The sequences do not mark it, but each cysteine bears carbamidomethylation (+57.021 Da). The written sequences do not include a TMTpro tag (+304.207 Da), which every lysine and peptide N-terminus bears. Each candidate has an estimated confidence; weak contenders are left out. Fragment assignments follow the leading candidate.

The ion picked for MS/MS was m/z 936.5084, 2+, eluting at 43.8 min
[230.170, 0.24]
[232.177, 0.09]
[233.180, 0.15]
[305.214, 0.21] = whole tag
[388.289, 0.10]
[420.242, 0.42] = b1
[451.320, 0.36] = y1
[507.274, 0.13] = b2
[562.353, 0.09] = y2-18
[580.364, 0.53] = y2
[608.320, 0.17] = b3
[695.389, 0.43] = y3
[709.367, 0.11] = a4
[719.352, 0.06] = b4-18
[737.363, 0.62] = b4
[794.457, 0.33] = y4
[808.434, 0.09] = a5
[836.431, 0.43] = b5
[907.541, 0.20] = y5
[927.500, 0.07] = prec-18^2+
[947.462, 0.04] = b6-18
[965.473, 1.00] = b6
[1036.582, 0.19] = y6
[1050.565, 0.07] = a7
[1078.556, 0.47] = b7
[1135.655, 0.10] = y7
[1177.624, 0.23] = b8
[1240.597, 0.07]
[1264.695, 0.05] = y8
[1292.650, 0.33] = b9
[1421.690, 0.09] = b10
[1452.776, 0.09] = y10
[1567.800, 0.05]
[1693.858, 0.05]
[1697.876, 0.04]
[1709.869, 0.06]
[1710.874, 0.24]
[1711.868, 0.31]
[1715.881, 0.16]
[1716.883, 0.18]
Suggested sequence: DSTEVEIVDEK
Assignment confidence: high
Other contenders: -
Modifications: only the fixed ones
Elemental formula: C68[13C]14H136N14[15N]4O30
Monoisotopic mass: 1871.0021 Da
Error: +0.1 ppm
Bonds covered: 10 of 10
Protein match: La-related protein 1B (LARP1B, Q659C4)
Position in protein: 275-285
Species: Homo sapiens
Residues whose order the peaks leave open: none

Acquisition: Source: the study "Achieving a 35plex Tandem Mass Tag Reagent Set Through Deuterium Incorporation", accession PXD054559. The sample material stems from Homo sapiens. The sample: material: cells. Proteolytic enzyme: trypsin. Which fragmentation method? HCD.